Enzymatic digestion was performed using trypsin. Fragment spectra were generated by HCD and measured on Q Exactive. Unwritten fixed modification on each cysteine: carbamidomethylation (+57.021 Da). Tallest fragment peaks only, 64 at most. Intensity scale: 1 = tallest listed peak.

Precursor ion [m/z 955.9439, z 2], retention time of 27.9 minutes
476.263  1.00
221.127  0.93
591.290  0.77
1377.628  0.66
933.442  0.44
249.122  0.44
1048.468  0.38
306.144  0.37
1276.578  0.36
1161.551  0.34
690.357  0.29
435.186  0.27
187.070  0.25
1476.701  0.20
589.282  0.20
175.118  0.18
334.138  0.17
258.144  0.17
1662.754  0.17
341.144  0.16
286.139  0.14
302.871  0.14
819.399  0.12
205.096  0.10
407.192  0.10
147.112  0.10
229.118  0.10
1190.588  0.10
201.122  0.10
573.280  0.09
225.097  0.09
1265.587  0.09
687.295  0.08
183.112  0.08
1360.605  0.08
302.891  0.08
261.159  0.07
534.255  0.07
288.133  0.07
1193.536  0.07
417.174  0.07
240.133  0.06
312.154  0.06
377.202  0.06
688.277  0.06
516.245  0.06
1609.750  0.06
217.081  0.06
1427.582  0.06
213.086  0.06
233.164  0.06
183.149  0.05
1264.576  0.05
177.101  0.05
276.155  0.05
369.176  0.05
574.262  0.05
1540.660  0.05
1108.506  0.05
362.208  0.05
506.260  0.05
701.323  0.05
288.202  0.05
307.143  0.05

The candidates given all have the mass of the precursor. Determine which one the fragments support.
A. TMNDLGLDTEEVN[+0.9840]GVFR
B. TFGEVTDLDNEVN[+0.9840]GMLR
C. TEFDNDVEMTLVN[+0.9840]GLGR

Best fit: B
Totals of matched b and y ions: 1 for A, 17 for B and 1 for C.

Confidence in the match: confident
Peaks accounted for: y1 +R (175.118) | y2 +L (288.202) | y4 +GM (476.263) | y5 +N[+0.9840] (591.290) | y6 +V (690.357) | y7 +E (819.399) | y8 +N (933.442) | y9 +D (1048.468) | y10 +L (1161.551) | y11 +D (1276.578) | y12 +T (1377.628) | y13 +V (1476.701) | y15 +GE (1662.754) | b2 +TF (249.122) | b3 +G (306.144) | b4 +E (435.186) | b5 +V (534.255) | y5-NH3 (574.262) | y12-NH3 (1360.605) | b3-H2O (288.133) | b4-H2O (417.174) | b5-H2O (516.245) | a2 (221.127) | a4 (407.192) | a5 (506.260) | int(FG-CO) (177.101) | int(VT-H2O) (183.112) | int(GE) (187.070) | int(VT) (201.122) | int(FG) (205.096) | int(TD) (217.081) | int(EV) (229.118) | int(GEV) (286.139) | int(FGE) (334.138)